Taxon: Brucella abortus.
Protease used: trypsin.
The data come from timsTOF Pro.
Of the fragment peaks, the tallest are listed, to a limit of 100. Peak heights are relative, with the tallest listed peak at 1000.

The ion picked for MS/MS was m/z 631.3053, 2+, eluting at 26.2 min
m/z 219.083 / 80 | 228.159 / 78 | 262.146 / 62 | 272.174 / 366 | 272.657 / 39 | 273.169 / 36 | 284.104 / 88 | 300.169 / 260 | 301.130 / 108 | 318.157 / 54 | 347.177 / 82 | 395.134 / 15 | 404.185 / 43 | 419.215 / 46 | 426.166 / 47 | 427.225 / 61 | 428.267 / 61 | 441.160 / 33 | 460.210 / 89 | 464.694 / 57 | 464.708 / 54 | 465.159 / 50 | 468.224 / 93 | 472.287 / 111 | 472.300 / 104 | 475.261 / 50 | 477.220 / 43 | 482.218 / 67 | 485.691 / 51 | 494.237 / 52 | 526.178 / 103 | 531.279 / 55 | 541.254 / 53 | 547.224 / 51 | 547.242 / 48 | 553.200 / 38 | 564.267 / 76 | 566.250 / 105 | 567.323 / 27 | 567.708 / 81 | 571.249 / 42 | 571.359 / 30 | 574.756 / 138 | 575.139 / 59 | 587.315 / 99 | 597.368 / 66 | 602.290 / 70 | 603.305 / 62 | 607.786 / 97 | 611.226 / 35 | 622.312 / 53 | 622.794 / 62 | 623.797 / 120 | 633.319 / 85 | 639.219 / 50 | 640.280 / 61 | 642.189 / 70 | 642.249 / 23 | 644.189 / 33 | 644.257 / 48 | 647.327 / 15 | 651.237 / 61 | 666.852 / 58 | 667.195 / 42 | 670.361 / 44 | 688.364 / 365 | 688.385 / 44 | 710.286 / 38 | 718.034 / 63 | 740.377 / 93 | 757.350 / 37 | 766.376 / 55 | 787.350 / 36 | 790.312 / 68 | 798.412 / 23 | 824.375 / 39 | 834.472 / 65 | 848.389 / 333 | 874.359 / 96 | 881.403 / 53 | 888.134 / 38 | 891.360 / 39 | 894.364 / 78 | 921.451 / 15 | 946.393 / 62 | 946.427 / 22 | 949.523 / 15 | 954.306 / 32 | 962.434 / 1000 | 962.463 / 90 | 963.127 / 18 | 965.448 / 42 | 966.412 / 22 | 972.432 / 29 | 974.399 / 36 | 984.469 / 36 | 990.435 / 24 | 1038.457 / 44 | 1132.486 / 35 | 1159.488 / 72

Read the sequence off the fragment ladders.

The precursor's neutral mass is 1260.596 Da, given m/z 631.3053 and charge 2+.

y series | from C-terminus | start H2O + H+ (19.018):
y2 272.174: +253.156 = a gap that could be P + R
y4 472.287: +200.113 = a gap that could be L/I + S, or T + V
y5 587.315: +115.028 = D
y6 688.364: +101.049 = T
y7 848.389: +160.025 = C(+57.02)
y8 962.434: +114.045 = N
Mass difference, last y ion to MH+: 299.17 = a gap that could be L/I + W

The b series is read from the N-terminus and starts from a proton (1.007):
b2 300.169: +299.162 = a gap that could be L/I + W
b? 790.312: +490.143 = a gap, left open
b? 891.360: +101.048 = T
b? 990.435: +99.075 = V
MH+ - H2O - last b ion: 253.16 = a gap that could be P + R

What the steps support is {299.162}NC[+57.0215]TDTV{253.156}; they leave the rest open.

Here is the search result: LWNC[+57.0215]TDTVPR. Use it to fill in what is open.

299.162 Da is LW, whose residues add up to 299.163.
253.156 Da is PR, whose residues add up to 253.154.
The peptide's calculated mass is 1260.592 Da.

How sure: almost certain, 99%
Assigned peaks:
  272.174 y2
  472.287 y4
  587.315 y5
  688.364 y6
  848.389 y7
  962.434 y8
  574.756 y9++
  300.169 b2
  790.312 b6
  891.360 b7
  990.435 b8
  670.361 y6-H2O
  566.250 y9-NH3++
  972.432 b8-H2O
  622.794 p-NH3++